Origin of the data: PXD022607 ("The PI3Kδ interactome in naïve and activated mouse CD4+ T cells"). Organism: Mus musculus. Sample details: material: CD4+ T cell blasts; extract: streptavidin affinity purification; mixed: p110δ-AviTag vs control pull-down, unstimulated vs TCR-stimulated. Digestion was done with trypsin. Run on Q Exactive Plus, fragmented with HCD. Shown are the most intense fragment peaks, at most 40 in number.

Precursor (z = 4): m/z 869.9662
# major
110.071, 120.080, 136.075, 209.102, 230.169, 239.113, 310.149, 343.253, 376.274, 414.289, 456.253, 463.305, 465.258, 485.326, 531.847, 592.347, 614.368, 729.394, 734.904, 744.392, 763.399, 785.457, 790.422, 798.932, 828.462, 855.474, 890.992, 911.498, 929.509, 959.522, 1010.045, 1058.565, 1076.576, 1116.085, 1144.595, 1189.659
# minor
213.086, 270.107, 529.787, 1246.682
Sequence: [+229.1629]-LAAEDVTFIGPDTHAIQAM[+31.9898]GDK[+229.1629]IESK[+229.1629]
Conf.: 85%
Chemical formula: C144[13C]12H253N34[15N]3O49S; Theoretical neutral mass: 3475.8477 Da; Bond coverage: 20 of 25; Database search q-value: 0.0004; Protein's organism: Mus musculus; Order not shown by the fragments: P11-D12, A18-D21, K22-I23
Ion assignments:
immonium H: 110.071
immonium F: 120.080
internal HA: 209.102
internal PD: 213.086
tag ion: 230.169
internal TH: 239.113
internal GPD: 270.107
internal THA: 310.149
b1: 343.253
y1: 376.274
b2: 414.289
y2: 463.305
b3: 485.326
y5^2: 531.847
y3: 592.347
b4: 614.368
b5: 729.394
y9^2: 734.904
y16^3: 744.392
y17^3: 763.399
y10-17^2: 790.422
y10^2: 798.932
b6: 828.462
y11^2: 855.474
y12^2: 890.992
b7-18: 911.498
b7: 929.509
y13^2: 959.522
y14^2: 1010.045
b8-18: 1058.565
b8: 1076.576
y16^2: 1116.085
y17^2: 1144.595
b9: 1189.659
b10: 1246.682